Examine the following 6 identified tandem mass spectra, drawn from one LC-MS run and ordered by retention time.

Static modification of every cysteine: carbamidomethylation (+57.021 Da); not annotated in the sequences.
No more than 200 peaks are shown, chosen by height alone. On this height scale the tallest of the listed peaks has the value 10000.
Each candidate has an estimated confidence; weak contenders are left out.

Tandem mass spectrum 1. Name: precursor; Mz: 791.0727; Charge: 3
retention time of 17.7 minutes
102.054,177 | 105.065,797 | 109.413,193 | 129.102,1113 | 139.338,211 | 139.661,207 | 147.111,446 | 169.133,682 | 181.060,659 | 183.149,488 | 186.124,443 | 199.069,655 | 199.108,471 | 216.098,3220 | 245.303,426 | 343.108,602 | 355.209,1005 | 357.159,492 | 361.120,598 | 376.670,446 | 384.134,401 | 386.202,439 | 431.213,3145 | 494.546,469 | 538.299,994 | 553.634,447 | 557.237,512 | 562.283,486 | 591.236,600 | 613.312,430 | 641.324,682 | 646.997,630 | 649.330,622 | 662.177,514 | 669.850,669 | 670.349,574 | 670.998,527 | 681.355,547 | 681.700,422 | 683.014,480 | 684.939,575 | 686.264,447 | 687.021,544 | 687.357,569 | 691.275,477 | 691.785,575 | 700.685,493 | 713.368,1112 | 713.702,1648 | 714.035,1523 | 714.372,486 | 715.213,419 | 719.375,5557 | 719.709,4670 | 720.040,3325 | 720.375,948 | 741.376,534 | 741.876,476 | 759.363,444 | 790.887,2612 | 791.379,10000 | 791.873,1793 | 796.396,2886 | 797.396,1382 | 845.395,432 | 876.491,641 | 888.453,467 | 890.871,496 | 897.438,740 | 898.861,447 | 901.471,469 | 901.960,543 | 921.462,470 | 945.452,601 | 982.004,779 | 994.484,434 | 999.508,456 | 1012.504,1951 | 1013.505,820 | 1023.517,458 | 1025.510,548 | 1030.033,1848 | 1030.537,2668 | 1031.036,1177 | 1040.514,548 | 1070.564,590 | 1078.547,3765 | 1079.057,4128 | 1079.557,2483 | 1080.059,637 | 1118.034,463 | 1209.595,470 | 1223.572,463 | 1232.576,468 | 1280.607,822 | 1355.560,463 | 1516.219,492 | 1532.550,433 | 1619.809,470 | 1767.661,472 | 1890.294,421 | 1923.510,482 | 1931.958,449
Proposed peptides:
1) SQPPGTGKPIQGPTQTPQTDHAK [90%]
Formula: C101H163N31O35 | Intensity explained: 44% | Backbone bonds with an ion: 8 of 22
Assignments: [(129.102, "y1-H2O"), (147.111, "y1"), (199.069, "b2-NH3"), (216.098, "b2"), (355.209, "y3"), (538.299, "PPGTGK internal"), (687.021, "y20^3+"), (687.357, "y20^3+ 13C"), (719.375, "y21^3+"), (719.709, "y21^3+ 13C"), (720.040, "y21^3+ 13C2"), (720.375, "y21^3+ 13C3"), (796.396, "y7"), (797.396, "y7 13C"), (897.438, "y8"), (1025.510, "y9"), (1030.033, "y20^2+"), (1030.537, "y20^2+ 13C"), (1031.036, "y20^2+ 13C2"), (1078.547, "y21^2+"), (1079.057, "y21^2+ 13C"), (1079.557, "y21^2+ 13C2"), (1080.059, "y21^2+ 13C3"), (1280.607, "y12")]

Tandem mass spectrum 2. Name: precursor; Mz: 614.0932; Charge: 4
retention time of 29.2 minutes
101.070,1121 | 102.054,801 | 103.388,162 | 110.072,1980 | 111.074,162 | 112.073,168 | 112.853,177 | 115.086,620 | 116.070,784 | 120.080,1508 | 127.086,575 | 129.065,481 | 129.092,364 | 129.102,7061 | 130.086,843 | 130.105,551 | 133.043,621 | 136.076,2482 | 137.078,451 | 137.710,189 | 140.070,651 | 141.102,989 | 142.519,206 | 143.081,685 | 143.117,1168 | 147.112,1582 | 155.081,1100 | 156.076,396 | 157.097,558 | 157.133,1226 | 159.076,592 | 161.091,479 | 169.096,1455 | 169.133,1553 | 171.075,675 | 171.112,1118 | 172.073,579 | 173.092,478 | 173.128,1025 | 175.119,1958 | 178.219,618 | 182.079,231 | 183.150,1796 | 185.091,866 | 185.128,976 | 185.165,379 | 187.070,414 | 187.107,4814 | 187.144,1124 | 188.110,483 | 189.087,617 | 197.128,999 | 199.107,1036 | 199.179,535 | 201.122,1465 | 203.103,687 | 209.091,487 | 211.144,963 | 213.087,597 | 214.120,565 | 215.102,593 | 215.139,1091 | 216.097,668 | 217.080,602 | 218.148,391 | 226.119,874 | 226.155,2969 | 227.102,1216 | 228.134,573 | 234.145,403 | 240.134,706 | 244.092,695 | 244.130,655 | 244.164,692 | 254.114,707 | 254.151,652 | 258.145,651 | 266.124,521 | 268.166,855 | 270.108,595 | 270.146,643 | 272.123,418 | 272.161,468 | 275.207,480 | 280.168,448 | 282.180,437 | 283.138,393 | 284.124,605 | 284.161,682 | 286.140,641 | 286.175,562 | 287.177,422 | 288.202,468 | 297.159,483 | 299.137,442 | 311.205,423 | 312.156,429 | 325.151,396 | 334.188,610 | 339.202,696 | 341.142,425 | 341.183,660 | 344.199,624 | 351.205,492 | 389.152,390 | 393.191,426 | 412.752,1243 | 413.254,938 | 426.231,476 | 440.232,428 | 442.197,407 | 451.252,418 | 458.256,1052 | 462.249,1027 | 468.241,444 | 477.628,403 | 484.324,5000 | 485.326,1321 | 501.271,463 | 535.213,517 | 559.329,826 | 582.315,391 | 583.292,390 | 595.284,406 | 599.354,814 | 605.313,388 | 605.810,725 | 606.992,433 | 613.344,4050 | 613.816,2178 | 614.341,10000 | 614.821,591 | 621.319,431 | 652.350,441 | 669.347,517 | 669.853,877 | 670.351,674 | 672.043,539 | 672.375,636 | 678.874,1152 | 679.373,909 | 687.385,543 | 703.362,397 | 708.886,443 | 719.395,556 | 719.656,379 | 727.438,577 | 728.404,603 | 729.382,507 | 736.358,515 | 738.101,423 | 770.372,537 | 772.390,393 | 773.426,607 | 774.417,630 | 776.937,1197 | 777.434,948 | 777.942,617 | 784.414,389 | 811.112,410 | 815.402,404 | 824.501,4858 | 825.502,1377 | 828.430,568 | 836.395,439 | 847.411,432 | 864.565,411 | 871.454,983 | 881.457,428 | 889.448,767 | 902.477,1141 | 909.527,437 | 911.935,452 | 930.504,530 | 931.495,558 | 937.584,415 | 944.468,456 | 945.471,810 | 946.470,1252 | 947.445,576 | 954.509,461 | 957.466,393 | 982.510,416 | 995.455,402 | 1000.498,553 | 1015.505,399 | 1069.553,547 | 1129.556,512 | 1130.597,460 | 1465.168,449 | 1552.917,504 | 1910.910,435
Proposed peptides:
1) DVPKPVHQPVGSSSTLPKDPVLR [99%]
Formula: C109H181N31O33 | Intensity explained: 25% | Backbone bonds with an ion: 14 of 22
Assignments: [(101.070, "imm(Q)"), (110.072, "imm(H)"), (111.074, "imm(H) 13C"), (175.119, "y1"), (187.107, "a2"), (188.110, "a2 13C"), (215.102, "b2"), (226.119, "VGS-H2O internal"), (244.130, "VGS internal"), (254.151, "PVG internal"), (284.161, "a3"), (288.202, "y2"), (312.156, "b3"), (334.188, "PVH internal"), (341.183, "PKD internal"), (412.752, "y7^2+"), (413.254, "y7^2+ 13C"), (451.252, "b8^2+"), (484.324, "y4"), (485.326, "y4 13C"), (582.315, "y5-NH3"), (599.354, "y5"), (672.043, "y19^3+"), (672.375, "y19^3+ 13C"), (678.874, "y13^2+"), (679.373, "y13^2+ 13C"), (719.395, "y14-H2O^2+"), (727.438, "y6"), (728.404, "y14^2+"), (773.426, "b7"), (776.937, "y15^2+"), (777.434, "y15^2+ 13C"), (777.942, "y15^2+ 13C2"), (824.501, "y7"), (825.502, "y7 13C"), (937.584, "y8")]

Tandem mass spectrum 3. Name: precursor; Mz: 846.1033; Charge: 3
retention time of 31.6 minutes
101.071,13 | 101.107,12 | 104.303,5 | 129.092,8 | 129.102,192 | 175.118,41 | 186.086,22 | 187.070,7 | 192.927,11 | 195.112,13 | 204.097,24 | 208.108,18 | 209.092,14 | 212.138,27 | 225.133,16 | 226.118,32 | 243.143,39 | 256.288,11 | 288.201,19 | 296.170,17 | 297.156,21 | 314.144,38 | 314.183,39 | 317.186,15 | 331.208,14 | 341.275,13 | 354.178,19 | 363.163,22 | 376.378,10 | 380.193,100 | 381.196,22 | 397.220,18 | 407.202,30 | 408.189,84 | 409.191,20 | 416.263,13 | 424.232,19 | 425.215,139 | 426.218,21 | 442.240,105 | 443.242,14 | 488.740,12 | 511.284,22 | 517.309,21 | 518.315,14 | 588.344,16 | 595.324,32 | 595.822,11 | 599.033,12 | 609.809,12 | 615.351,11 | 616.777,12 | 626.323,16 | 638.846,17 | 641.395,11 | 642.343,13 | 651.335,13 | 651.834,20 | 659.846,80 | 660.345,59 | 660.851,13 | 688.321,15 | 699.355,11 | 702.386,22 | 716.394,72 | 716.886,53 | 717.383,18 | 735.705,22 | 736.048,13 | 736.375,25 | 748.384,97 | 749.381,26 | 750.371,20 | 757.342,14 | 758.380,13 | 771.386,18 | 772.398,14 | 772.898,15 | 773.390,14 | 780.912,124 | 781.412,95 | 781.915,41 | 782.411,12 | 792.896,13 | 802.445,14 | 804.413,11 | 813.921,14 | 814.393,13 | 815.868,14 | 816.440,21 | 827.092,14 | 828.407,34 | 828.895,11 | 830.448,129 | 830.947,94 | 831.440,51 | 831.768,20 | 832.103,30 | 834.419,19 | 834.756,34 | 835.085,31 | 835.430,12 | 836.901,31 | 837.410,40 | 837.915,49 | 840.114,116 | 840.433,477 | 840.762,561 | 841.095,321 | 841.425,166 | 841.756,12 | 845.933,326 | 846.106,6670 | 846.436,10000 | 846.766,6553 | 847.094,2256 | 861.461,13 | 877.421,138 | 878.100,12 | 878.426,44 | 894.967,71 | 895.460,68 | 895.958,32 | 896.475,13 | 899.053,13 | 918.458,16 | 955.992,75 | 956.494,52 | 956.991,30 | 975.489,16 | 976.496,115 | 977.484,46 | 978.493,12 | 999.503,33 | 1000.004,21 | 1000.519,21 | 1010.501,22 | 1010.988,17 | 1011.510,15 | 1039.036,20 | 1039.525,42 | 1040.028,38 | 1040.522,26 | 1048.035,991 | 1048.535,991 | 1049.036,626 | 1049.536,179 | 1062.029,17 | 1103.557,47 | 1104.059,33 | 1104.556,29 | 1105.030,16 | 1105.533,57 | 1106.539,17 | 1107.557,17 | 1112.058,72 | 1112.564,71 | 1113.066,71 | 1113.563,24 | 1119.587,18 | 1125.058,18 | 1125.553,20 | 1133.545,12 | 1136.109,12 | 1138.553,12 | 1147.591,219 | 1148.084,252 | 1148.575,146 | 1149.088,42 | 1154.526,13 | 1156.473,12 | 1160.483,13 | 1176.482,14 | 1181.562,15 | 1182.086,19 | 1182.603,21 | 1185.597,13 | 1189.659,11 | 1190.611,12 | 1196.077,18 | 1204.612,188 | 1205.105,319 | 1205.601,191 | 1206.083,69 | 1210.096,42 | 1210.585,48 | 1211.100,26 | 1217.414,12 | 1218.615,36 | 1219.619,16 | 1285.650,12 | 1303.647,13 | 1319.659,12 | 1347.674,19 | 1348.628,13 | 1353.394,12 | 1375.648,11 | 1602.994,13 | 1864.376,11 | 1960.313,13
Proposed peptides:
1) KNAQPSPARAPAELEVECATQLR [99%]
Formula: C106H178N34O36S | Intensity explained: 92% | Backbone bonds with an ion: 18 of 22
Assignments: [(101.071, "imm(Q)"), (101.107, "a1"), (175.118, "y1"), (186.086, "NA internal"), (225.133, "b2-H2O"), (226.118, "b2-NH3"), (243.143, "b2"), (288.201, "y2"), (296.170, "b3-H2O"), (297.156, "b3-NH3"), (314.144, "NAQ internal"), (314.183, "b3"), (416.263, "y3"), (424.232, "b4-H2O"), (425.215, "b4-NH3"), (426.218, "b4-NH3 13C"), (442.240, "b4"), (443.242, "b4 13C"), (488.740, "y8^2+"), (511.284, "b10^2+"), (517.309, "y4"), (518.315, "y4 13C"), (588.344, "y5"), (595.324, "b12^2+"), (595.822, "b12^2+ 13C"), (609.809, "y10^2+"), (626.323, "b6"), (651.335, "b13-NH3^2+"), (651.834, "b13-NH3^2+ 13C"), (659.846, "b13^2+"), (660.345, "b13^2+ 13C"), (660.851, "b13^2+ 13C2"), (716.394, "b14^2+"), (748.384, "y6"), (749.381, "y6 13C"), (758.380, "y13^2+"), (780.912, "b15^2+"), (781.412, "b15^2+ 13C"), (781.915, "b15^2+ 13C2"), (782.411, "b15^2+ 13C3"), (830.448, "b16^2+"), (830.947, "b16^2+ 13C"), (840.114, "precursor-H2O^3+"), (840.433, "precursor-NH3^3+"), (840.762, "precursor-NH3^3+ 13C"), (841.095, "precursor-NH3^3+ 13C2"), (841.425, "precursor-NH3^3+ 13C3"), (846.106, "precursor^3+"), (846.436, "precursor^3+ 13C"), (846.766, "precursor^3+ 13C2"), (847.094, "precursor^3+ 13C3"), (877.421, "y7"), (878.426, "y7 13C"), (894.967, "b17^2+"), (955.992, "y17^2+"), (956.494, "y17^2+ 13C"), (956.991, "y17^2+ 13C2"), (976.496, "y8"), (999.503, "y18^2+"), (1000.004, "y18^2+ 13C"), (1010.501, "b19^2+"), (1039.036, "y19-H2O^2+"), (1039.525, "y19-NH3^2+"), (1040.028, "y19-NH3^2+ 13C"), (1040.522, "y19-NH3^2+ 13C2"), (1048.035, "y19^2+"), (1048.535, "y19^2+ 13C"), (1049.036, "y19^2+ 13C2"), (1049.536, "y19^2+ 13C3"), (1103.557, "y20-NH3^2+"), (1104.059, "y20-NH3^2+ 13C"), (1104.556, "y20-NH3^2+ 13C2"), (1105.533, "y9"), (1106.539, "y9 13C"), (1112.058, "y20^2+"), (1112.564, "y20^2+ 13C"), (1113.066, "y20^2+ 13C2"), (1113.563, "y20^2+ 13C3"), (1125.058, "b21^2+"), (1125.553, "b21^2+ 13C"), (1147.591, "y21^2+"), (1148.084, "y21^2+ 13C"), (1189.659, "b12"), (1196.077, "y22-NH3^2+"), (1204.612, "y22^2+"), (1205.105, "y22^2+ 13C"), (1205.601, "y22^2+ 13C2"), (1218.615, "y10"), (1219.619, "y10 13C"), (1347.674, "y11")]

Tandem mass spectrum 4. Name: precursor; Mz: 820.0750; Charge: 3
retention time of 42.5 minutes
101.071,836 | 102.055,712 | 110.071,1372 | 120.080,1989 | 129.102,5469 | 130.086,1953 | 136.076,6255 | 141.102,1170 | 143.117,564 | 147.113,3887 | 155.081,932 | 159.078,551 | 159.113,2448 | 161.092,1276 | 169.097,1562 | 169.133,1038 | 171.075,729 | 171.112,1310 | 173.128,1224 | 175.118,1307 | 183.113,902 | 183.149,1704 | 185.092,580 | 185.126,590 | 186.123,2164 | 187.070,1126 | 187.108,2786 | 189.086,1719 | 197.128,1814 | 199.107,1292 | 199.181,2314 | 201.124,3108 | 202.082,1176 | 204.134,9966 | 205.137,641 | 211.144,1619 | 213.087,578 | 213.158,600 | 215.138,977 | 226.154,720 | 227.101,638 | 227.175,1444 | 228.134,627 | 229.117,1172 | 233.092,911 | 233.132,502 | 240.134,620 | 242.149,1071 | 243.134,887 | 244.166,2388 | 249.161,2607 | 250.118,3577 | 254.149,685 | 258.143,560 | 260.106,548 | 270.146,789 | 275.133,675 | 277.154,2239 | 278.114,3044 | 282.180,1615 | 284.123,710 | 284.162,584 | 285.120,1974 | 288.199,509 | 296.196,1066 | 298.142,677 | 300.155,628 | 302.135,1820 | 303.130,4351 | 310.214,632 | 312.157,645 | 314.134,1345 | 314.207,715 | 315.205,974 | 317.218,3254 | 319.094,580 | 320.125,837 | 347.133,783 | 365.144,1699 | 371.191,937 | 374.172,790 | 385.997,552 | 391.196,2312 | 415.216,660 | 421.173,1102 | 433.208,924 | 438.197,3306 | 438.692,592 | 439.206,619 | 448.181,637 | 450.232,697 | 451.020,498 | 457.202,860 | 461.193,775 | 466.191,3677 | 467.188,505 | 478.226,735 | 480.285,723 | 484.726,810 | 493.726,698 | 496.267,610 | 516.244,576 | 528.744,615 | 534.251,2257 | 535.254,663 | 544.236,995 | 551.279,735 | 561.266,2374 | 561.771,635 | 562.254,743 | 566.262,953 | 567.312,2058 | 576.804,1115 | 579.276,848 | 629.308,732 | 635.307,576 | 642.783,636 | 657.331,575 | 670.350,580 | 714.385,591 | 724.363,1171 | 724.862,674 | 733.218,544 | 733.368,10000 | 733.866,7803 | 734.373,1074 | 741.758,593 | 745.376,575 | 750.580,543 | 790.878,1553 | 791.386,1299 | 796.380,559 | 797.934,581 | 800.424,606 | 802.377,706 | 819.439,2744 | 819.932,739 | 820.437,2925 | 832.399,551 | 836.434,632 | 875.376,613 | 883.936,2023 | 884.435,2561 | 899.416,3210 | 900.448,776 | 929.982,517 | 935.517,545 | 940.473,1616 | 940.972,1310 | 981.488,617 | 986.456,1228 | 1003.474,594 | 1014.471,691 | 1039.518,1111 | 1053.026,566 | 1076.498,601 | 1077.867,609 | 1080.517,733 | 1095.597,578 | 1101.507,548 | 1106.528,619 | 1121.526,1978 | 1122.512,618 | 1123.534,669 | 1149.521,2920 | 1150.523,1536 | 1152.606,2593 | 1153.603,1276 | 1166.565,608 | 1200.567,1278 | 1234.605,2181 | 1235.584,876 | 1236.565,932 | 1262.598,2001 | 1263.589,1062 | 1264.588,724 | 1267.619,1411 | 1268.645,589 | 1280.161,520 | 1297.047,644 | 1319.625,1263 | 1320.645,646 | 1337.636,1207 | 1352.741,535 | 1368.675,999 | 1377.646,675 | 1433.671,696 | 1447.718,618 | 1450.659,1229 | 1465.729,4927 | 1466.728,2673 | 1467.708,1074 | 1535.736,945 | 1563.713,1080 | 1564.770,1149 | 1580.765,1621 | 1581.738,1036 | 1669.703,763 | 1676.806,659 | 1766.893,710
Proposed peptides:
1) TSNYLISVDPTDLSRGGDSYIGK [99%]
Formula: C106H168N28O39 | Intensity explained: 57% | Backbone bonds with an ion: 17 of 22
Assignments: [(129.102, "y1-H2O"), (130.086, "y1-NH3"), (136.076, "imm(Y)"), (143.117, "IG-CO internal"), (147.113, "y1"), (159.113, "y3^2+"), (161.092, "a2"), (171.075, "b2-H2O"), (171.112, "IG internal"), (173.128, "IS-CO internal"), (183.113, "IS-H2O internal"), (185.092, "DP-CO internal"), (186.123, "y2-H2O"), (187.108, "y2-NH3"), (189.086, "b2"), (199.107, "PT internal"), (199.181, "LI-CO internal"), (201.124, "IS internal"), (202.082, "SN internal"), (204.134, "y2"), (205.137, "y2 13C"), (213.087, "DP internal"), (227.175, "LI internal"), (229.117, "DL internal"), (249.161, "YL-CO internal"), (250.118, "NY-CO internal"), (275.133, "a3"), (277.154, "YL internal"), (278.114, "NY internal"), (284.123, "SVD-H2O internal"), (284.162, "y5^2+"), (285.120, "b3-H2O"), (296.196, "LIS-H2O internal"), (302.135, "SVD internal"), (303.130, "b3"), (312.157, "VDP internal"), (314.134, "DPT internal"), (314.207, "LIS internal"), (317.218, "y3"), (347.133, "SNY-H2O internal"), (365.144, "SNY internal"), (391.196, "NYL internal"), (415.216, "ISVD internal"), (438.197, "a4"), (448.181, "b4-H2O"), (466.191, "b4"), (480.285, "y4"), (551.279, "a5"), (561.266, "b5-H2O"), (562.254, "b5-NH3"), (567.312, "y5"), (576.804, "y11^2+"), (579.276, "b5"), (670.350, "PTDLSR internal"), (724.363, "y14-H2O^2+"), (724.862, "y14-H2O^2+ 13C"), (733.368, "y14^2+"), (733.866, "y14^2+ 13C"), (734.373, "y14^2+ 13C2"), (790.878, "y15^2+"), (791.386, "y15^2+ 13C"), (796.380, "y8"), (883.936, "y17^2+"), (884.435, "y17^2+ 13C"), (940.473, "y18^2+"), (940.972, "y18^2+ 13C"), (1039.518, "y10"), (1152.606, "y11"), (1153.603, "y11 13C"), (1267.619, "y12"), (1368.675, "y13"), (1447.718, "y14-H2O"), (1465.729, "y14"), (1466.728, "y14 13C"), (1563.713, "y15-NH3"), (1580.765, "y15")]

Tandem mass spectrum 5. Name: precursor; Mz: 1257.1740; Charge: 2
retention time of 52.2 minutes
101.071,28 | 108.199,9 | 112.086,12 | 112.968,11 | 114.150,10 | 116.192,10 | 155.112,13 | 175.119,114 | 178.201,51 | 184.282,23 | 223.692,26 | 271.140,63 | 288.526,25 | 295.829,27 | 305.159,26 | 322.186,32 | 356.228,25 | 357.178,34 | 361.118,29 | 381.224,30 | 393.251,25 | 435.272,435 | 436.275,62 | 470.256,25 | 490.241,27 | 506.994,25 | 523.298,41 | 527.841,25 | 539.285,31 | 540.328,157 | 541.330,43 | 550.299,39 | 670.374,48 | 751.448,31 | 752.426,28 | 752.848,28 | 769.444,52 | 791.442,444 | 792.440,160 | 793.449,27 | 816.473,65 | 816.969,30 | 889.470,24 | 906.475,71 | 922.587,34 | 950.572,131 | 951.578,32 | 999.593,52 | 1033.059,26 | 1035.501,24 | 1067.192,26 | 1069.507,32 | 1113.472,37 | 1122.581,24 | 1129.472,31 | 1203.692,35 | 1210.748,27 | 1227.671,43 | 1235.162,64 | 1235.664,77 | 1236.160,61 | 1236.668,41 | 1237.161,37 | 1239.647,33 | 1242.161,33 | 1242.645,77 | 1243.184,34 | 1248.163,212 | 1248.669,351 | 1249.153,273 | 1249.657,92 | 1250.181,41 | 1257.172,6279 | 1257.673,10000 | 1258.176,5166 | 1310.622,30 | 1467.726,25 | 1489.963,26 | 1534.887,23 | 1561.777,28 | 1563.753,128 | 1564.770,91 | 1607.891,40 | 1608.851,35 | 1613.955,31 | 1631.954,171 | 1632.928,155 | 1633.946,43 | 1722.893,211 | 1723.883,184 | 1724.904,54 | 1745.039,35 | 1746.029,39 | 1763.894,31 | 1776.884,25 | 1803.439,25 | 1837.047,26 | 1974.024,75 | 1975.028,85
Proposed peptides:
1) AAQLRPISLPGVSSTEDLQDLFR [99%]
Formula: C110H181N31O36 | Intensity explained: 90% | Backbone bonds with an ion: 12 of 22
Assignments: [(101.071, "imm(Q)"), (112.086, "imm(R-NH3)"), (175.119, "y1"), (271.140, "b3"), (305.159, "y2-NH3"), (322.186, "y2"), (357.178, "DLQ internal"), (435.272, "y3"), (436.275, "y3 13C"), (523.298, "b5-NH3"), (540.328, "b5"), (541.330, "b5 13C"), (550.299, "y4"), (791.442, "y6"), (792.440, "y6 13C"), (793.449, "y6 13C2"), (906.475, "y7"), (922.587, "a9"), (950.572, "b9"), (951.578, "b9 13C"), (1035.501, "y8"), (1248.163, "precursor-H2O^2+"), (1248.669, "precursor-H2O^2+ 13C"), (1257.172, "precursor^2+"), (1257.673, "precursor^2+ 13C"), (1258.176, "precursor^2+ 13C2"), (1310.622, "y11"), (1563.753, "y14"), (1607.891, "b16"), (1722.893, "b17"), (1723.883, "b17 13C"), (1763.894, "y16"), (1974.024, "y18"), (1975.028, "y18 13C")]

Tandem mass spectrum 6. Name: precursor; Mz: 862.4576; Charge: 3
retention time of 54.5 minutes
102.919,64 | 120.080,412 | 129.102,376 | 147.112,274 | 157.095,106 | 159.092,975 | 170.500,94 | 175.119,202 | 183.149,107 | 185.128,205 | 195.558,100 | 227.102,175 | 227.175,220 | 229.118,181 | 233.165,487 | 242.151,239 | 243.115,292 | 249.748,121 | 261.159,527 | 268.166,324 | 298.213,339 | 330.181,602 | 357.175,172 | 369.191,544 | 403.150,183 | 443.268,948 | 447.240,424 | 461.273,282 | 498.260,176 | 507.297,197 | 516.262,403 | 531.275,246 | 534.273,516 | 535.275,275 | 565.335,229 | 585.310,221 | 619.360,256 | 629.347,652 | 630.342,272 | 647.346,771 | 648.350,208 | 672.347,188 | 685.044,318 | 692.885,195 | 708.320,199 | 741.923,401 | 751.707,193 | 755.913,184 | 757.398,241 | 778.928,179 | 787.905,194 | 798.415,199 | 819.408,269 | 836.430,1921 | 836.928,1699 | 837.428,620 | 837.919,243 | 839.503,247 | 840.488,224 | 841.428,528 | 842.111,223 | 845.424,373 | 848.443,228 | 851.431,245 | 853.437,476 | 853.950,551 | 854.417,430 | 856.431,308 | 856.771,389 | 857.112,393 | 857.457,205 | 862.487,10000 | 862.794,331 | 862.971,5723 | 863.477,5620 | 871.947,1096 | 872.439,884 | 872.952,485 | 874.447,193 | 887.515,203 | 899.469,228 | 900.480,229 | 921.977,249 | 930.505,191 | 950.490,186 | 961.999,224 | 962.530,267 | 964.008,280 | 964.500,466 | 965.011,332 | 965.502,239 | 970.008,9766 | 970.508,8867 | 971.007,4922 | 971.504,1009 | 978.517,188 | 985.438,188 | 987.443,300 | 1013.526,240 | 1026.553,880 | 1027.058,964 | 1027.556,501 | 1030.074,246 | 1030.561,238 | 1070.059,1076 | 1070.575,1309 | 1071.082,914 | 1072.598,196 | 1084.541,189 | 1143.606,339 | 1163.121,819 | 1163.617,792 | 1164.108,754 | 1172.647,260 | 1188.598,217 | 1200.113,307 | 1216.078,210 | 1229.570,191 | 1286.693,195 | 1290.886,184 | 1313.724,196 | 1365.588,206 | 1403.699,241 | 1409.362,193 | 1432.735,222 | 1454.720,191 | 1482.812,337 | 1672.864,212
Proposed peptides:
1) FLWSLPVAPAACEALNKNESVLR [90%]
Formula: C117H185N31O33S | Intensity explained: 47% | Backbone bonds with an ion: 10 of 22
Assignments: [(120.080, "imm(F)"), (159.092, "imm(W)"), (175.119, "y1"), (185.128, "AL internal"), (233.165, "a2"), (261.159, "b2"), (268.166, "PVA internal"), (447.240, "b3"), (507.297, "PVAPAA internal"), (516.262, "b4-H2O"), (534.273, "b4"), (535.275, "b4 13C"), (619.360, "a5"), (629.347, "b5-H2O"), (647.346, "b5"), (648.350, "b5 13C"), (787.905, "y14^2+"), (836.430, "y15^2+"), (836.928, "y15^2+ 13C"), (837.428, "y15^2+ 13C2"), (871.947, "y16^2+"), (970.008, "y18^2+"), (970.508, "y18^2+ 13C"), (971.007, "y18^2+ 13C2"), (971.504, "y18^2+ 13C3"), (1026.553, "y19^2+"), (1027.058, "y19^2+ 13C"), (1027.556, "y19^2+ 13C2"), (1070.059, "y20^2+"), (1072.598, "y9"), (1163.121, "y21^2+"), (1163.617, "y21^2+ 13C"), (1164.108, "y21^2+ 13C2"), (1432.735, "y12")]

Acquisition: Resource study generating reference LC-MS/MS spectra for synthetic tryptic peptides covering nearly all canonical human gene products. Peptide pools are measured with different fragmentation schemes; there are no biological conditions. Sample details: run type: standard. Acquired with HCD fragmentation. Origin: chemical peptide synthesis.